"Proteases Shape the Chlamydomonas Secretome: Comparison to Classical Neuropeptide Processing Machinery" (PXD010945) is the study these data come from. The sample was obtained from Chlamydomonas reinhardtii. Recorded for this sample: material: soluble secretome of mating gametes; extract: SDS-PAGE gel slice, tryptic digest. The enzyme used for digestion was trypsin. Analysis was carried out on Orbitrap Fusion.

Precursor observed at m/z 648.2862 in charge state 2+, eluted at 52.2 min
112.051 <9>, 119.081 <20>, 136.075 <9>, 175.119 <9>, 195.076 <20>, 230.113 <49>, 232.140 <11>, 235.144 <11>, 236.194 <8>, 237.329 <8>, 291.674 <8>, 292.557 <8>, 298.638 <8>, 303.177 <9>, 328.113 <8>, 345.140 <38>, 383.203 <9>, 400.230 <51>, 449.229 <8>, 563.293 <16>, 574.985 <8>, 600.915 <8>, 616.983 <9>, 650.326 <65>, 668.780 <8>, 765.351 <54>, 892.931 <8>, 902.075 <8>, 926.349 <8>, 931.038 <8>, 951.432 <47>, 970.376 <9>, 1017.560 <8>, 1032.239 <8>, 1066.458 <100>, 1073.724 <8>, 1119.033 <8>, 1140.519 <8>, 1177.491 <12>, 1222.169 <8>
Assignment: TQDWDSYPAGR
Assignment confidence: confident
Modifications: none
Elemental formula: C56H78N16O20
Precursor error: +0.0 ppm
Bond coverage: 9 of 10
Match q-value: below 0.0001
Source protein: methylenetetrahydrofolate reductase (NADH) (CHLRE_10g433600v5, A0A2K3DA10)
Precursor neutral mass: 1294.558 Da
Stretches of unproven order: T1-Q2
Matched peaks:
112.051 <9> <unassigned>, 119.081 <20> <unassigned>, 136.075 <9> <immonium Y>, 175.119 <9> <y1>, 195.076 <20> <unassigned>, 230.113 <49> <b2>, 232.140 <11> <y2>, 235.144 <11> <unassigned>, 236.194 <8> <unassigned>, 237.329 <8> <unassigned>, 291.674 <8> <unassigned>, 292.557 <8> <unassigned>, 298.638 <8> <unassigned>, 303.177 <9> <y3>, 328.113 <8> <b3-NH3>, 345.140 <38> <b3>, 383.203 <9> <y4-NH3>, 400.230 <51> <y4>, 449.229 <8> <unassigned>, 563.293 <16> <y5>, 574.985 <8> <unassigned>, 600.915 <8> <unassigned>, 616.983 <9> <unassigned>, 650.326 <65> <y6>, 668.780 <8> <unassigned>, 765.351 <54> <y7>, 892.931 <8> <unassigned>, 902.075 <8> <unassigned>, 926.349 <8> <unassigned>, 931.038 <8> <unassigned>, 951.432 <47> <y8>, 970.376 <9> <unassigned>, 1017.560 <8> <unassigned>, 1032.239 <8> <unassigned>, 1066.458 <100> <y9>, 1073.724 <8> <unassigned>, 1119.033 <8> <unassigned>, 1140.519 <8> <unassigned>, 1177.491 <12> <y10-NH3>, 1222.169 <8> <unassigned>